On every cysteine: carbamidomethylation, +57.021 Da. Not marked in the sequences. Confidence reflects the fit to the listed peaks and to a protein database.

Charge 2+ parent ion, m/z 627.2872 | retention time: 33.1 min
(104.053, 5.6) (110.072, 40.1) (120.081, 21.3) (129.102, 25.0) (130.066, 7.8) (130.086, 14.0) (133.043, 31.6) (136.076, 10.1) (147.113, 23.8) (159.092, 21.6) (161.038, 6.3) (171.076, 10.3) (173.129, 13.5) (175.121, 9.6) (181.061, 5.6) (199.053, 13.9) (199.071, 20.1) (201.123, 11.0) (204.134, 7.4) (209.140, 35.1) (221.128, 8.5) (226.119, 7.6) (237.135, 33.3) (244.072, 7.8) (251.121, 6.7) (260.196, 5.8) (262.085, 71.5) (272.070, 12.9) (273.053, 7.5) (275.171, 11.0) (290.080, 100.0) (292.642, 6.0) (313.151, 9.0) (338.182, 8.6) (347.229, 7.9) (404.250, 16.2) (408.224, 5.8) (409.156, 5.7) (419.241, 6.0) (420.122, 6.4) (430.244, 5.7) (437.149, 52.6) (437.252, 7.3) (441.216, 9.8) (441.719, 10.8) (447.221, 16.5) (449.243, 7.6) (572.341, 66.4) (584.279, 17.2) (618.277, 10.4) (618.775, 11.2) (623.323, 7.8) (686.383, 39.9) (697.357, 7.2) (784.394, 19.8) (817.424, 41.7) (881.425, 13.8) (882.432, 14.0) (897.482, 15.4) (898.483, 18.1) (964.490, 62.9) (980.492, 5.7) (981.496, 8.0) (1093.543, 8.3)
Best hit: CEFMNPAGSIK [99%]
PTMs: only the fixed ones; Matched intensity: 58%; Bonds covered: 9 of 10; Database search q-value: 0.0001; Protein: cystathionine beta-synthase (PSYICH_LOCUS7836, A0A9P0CUV8)
Assigned peaks:
(104.053, 5.6)(immonium M) (110.072, 40.1)(?) (120.081, 21.3)(immonium F) (129.102, 25.0)(y1-H2O) (130.066, 7.8)(?) (130.086, 14.0)(y1-NH3) (133.043, 31.6)(a1) (136.076, 10.1)(?) (147.113, 23.8)(y1) (159.092, 21.6)(?) (161.038, 6.3)(?) (171.076, 10.3)(?) (173.129, 13.5)(internal SI-CO) (175.121, 9.6)(?) (181.061, 5.6)(?) (199.053, 13.9)(?) (199.071, 20.1)(?) (201.123, 11.0)(internal SI) (204.134, 7.4)(?) (209.140, 35.1)(?) (221.128, 8.5)(?) (226.119, 7.6)(internal PAG) (237.135, 33.3)(?) (244.072, 7.8)(?) (251.121, 6.7)(?) (260.196, 5.8)(y2) (262.085, 71.5)(a2) (272.070, 12.9)(b2-H2O) (273.053, 7.5)(?) (275.171, 11.0)(?) (290.080, 100.0)(b2) (292.642, 6.0)(?) (313.151, 9.0)(internal PAGS) (338.182, 8.6)(?) (347.229, 7.9)(y3) (404.250, 16.2)(y4) (408.224, 5.8)(?) (409.156, 5.7)(a3) (419.241, 6.0)(?) (420.122, 6.4)(?) (430.244, 5.7)(?) (437.149, 52.6)(b3) (437.252, 7.3)(?) (441.216, 9.8)(?) (441.719, 10.8)(?) (447.221, 16.5)(?) (449.243, 7.6)(?) (572.341, 66.4)(y6) (584.279, 17.2)(?) (618.277, 10.4)(precursor-H2O++) (618.775, 11.2)(precursor-NH3++) (623.323, 7.8)(?) (686.383, 39.9)(y7) (697.357, 7.2)(?) (784.394, 19.8)(?) (817.424, 41.7)(y8) (881.425, 13.8)(?) (882.432, 14.0)(?) (897.482, 15.4)(?) (898.483, 18.1)(?) (964.490, 62.9)(y9) (980.492, 5.7)(?) (981.496, 8.0)(?) (1093.543, 8.3)(y10)

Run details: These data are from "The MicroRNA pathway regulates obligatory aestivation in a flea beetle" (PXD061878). The biological source of the sample is Psylliodes chrysocephalus. The sample: material: whole body, adult females (pool of 4). The peptides come from proteins digested with trypsin. Instrument = Q Exactive; fragmentation = HCD.